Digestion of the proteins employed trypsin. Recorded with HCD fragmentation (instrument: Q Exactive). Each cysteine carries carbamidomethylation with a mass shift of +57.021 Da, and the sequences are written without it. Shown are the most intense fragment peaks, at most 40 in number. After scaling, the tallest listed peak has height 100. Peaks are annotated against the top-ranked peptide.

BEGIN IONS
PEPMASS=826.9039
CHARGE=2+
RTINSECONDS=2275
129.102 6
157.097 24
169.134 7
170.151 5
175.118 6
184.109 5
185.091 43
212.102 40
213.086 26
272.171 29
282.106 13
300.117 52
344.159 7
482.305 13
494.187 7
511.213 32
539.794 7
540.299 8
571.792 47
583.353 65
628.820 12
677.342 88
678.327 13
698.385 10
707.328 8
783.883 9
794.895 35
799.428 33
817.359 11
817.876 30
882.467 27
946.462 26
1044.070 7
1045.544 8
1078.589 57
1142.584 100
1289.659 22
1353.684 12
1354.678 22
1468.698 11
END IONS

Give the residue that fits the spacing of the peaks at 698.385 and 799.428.
That is a gap of 101.043, so it matches threonine (T) (residue mass 101.048).

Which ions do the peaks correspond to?
175.118	y1 +R
272.171	y2 +P
482.305	y4 +PI
583.353	y5 +T
698.385	y6 +D
799.428	y7 +T
946.462	y8 +M(ox)
1142.584	y10 +PV
571.792	y10^2
628.820	y11^2 +N
1353.684	y12 +P
677.342	y12^2
1468.698	y13 +D
185.091	b2 +SP
300.117	b3 +D
511.213	b5 +PN
707.328	b7 +PV
882.467	y8-64
1078.589	y10-64
539.794	y10-64^2
282.106	b3-18
494.187	b5-17
157.097	a2
794.895	parent-64^2
184.109	internal PN-28
212.102	internal PN
213.086	internal PD
540.299	y10-64^2 13C

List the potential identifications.
SPDPNPVM(ox)TDTPIPR
Match probability: 0.99

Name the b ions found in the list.
b2, b3, b5 and b7.

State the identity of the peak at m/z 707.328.
At m/z 707.328: b7, corresponding to the first 7 residues (SPDPNPV), charge 1+.

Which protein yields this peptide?
Neogenin (Neo1, P97798), residues 1209 to 1223.